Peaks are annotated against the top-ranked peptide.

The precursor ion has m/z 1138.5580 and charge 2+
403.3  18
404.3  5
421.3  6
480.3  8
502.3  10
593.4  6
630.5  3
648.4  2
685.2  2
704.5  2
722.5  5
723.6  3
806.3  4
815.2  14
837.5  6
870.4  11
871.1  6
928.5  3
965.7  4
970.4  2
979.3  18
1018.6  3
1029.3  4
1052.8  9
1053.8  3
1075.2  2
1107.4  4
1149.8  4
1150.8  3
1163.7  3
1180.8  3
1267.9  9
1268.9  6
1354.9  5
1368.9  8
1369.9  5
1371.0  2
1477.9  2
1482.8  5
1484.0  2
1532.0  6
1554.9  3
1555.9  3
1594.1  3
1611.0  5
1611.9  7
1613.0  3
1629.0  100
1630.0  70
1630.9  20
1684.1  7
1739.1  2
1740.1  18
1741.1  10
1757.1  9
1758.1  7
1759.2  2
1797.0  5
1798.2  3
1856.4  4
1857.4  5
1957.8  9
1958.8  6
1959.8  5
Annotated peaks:
- 480.3: y(4)
- 593.4: y(5)
- 722.5: y(6)
- 837.5: y(7)
- 965.7: y(8)
- 1052.8: y(9)
- 1180.8: y(10)
- 1267.9: y(11)
- 1368.9: y(12)
- 685.2: y(12)++
- 1532.0: y(13)
- 1629.0: y(14)
- 815.2: y(14)++
- 1757.1: y(15)
- 979.3: y(17)++
- 421.3: b(3)
- 648.4: b(5)
- 1554.9: b(13)
- 1684.1: b(14)
- 1797.0: b(15)
- 704.5: y(6)-H2O
- 1163.7: y(10)-NH3
- 1611.0: y(14)-H2O
- 1611.9: y(14)-NH3
- 1739.1: y(15)-H2O
- 1740.1: y(15)-NH3
- 403.3: b(3)-H2O
- 502.3: b(4)-H2O
- 630.5: b(5)-H2O
- 404.3: b(3)-H2O isotope
- 723.6: y(6) isotope
- 1053.8: y(9) isotope
- 1268.9: y(11) isotope
- 1369.9: y(12) isotope
- 1555.9: b(13) isotope
- 1613.0: y(14)-NH3 isotope
- 1630.0: y(14) isotope
- 1741.1: y(15)-NH3 isotope
- 1758.1: y(15) isotope
Sequences that fit:
  (cam)-YVTVQPYTSQSKDEIGFEK, favoured, 70%

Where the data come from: The specimen is from Homo sapiens. The sample: strain: MDA-MB-231; material: cells; extract: avidin pulldown of biotinylated proteins. Proteins were digested with trypsin. Instrument: LTQ Orbitrap Velos. Expect fragment mass errors of up to 0.5 m/z.